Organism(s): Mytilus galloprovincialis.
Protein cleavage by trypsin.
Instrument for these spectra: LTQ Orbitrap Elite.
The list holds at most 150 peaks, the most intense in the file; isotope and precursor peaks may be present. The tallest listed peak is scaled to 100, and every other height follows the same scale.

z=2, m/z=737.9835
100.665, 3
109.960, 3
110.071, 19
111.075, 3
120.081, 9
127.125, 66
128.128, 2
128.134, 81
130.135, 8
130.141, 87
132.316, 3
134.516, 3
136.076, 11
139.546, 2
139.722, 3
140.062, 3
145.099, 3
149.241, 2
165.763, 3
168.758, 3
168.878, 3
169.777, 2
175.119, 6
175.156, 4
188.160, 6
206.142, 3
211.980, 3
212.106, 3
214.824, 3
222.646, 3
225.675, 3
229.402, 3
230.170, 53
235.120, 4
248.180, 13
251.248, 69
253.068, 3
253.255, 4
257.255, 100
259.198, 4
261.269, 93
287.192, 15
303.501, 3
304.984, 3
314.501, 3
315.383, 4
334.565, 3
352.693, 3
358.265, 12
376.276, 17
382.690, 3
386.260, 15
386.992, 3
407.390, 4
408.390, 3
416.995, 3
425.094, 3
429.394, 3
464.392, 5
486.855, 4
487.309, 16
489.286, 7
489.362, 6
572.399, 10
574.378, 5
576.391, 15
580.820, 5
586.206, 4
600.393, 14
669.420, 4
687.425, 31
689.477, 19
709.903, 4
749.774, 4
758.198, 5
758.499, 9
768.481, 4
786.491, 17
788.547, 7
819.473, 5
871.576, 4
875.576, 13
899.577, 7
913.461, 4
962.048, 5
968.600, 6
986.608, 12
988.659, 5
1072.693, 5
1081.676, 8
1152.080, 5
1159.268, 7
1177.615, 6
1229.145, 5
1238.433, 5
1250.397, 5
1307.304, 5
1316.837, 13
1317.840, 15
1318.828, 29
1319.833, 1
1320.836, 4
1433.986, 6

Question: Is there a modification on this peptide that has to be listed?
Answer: Yep: a TMT 6/10/11-plex tag on the N-terminus and a TMT 6/10/11-plex tag on K10.

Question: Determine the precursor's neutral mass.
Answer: Subtract 1.00728 from the m/z and multiply the result by 2: 1473.952 Da.

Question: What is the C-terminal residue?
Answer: Lysine (K)

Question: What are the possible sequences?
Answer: [TMT6plex]-GVTISVISIK[TMT6plex] - 99%

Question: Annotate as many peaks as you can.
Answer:
mz,ion
130.14,tag reporter
128.13,tag reporter
127.13,tag reporter
230.17,cleaved tag
687.43,b5
689.48,y4
786.49,b6
376.28,y1
487.31,b3
386.26,b2
576.39,y3
287.19,b1
600.39,b4
875.58,y6
986.61,b8
358.27,a2
572.40,a4
758.50,a6
130.14,tag reporter
1081.68,b9-H2O
899.58,b7
788.55,y5
968.60,b8-H2O
489.36,y2
988.66,y7
871.58,a7
768.48,b6-H2O
669.42,b5-H2O
259.20,a1
128.13,tag reporter

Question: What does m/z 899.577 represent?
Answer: What appears at m/z 899.577 is b7, namely the first 7 residues (GVTISVI), charge 1+.